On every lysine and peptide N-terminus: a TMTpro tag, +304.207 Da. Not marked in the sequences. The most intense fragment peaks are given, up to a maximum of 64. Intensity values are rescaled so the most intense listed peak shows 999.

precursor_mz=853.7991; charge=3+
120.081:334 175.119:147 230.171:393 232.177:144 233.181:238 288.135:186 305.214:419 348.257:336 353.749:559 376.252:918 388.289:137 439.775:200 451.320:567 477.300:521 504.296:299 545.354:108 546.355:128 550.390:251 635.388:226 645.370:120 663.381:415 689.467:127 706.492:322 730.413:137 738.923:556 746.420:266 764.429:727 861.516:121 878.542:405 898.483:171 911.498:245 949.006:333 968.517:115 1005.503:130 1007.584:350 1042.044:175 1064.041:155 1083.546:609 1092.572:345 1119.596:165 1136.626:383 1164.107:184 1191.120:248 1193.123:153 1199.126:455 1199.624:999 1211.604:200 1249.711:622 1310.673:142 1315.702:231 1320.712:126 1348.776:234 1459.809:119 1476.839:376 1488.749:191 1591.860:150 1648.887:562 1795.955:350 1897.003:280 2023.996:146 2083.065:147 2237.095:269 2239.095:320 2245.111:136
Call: ATWTFGDQVLEEGDRVK
Posterior probability: 0.99
Alternatives: -
Molecular formula: C102[13C]14H181N25[15N]4O35; Mass error: +5.0 ppm; Backbone bonds with an ion: 15 of 16; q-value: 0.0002; From protein: Titin (Ttn, A2ASS6); Neutral mass: 2558.375 Da
Annotated peaks:
376.252 → b1
764.429 → b4
1249.711 → y8
1083.546 → b7
451.320 → y1
1648.887 → y12
353.749 → y3++
738.923 → y10++
477.300 → b2
305.214 → intact tag
663.381 → b3
878.542 → y5
1136.626 → y7
1476.839 → y10
1795.955 → y13
1007.584 → y6
1092.572 → y16++
348.257 → a1
120.081 → imm. F
949.006 → y14++
706.492 → y3
504.296 → y6++
1897.003 → y14
746.420 → b4-H2O
550.390 → y2
911.498 → b5
1348.776 → y9
635.388 → a3
439.775 → y5++
1211.604 → b8
288.135 → int(TW)
1042.044 → y15++
898.483 → y13++
1119.596 → y7-NH3
1591.860 → y11
1310.673 → b9
730.413 → y10-NH3++
1005.503 → b15++
689.467 → y3-NH3
861.516 → y5-NH3
645.370 → b3-H2O
1459.809 → y10-NH3
968.517 → b6

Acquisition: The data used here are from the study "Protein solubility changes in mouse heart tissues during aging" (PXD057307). The sample was sourced from Mus musculus. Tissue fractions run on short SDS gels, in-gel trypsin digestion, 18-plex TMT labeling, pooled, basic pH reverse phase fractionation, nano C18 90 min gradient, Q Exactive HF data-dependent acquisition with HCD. Recorded for this sample: material: heart tissue; fraction: 40. Proteins were cut into peptides with trypsin. Acquisition: HCD on Q Exactive HF.